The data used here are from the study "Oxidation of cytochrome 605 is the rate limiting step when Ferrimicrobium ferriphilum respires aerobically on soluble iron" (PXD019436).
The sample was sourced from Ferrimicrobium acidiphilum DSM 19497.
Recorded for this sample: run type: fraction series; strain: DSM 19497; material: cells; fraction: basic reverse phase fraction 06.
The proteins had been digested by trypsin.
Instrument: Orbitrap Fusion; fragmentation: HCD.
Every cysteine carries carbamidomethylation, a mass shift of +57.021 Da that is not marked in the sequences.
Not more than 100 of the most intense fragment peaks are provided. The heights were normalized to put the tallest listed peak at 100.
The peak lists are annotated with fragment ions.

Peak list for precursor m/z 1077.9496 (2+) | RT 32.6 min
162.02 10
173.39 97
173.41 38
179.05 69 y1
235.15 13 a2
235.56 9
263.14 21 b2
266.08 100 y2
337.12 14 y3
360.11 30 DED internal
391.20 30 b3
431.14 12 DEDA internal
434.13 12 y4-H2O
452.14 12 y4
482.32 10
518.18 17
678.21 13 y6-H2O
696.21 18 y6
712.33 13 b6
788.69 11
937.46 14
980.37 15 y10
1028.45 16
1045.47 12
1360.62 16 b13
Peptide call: YVQYGTTSQFGGAVDEDASC (99%)
Modifications: only the fixed ones; Calculated mass: 2153.8848 Da; Error: -0.1 ppm; Bond coverage: 10 of 19; Protein's organism: Ferrimicrobium acidiphilum; Order taken from the database: Y1-V2, Y4-T6, T7-F10, G11-A13, D15-E16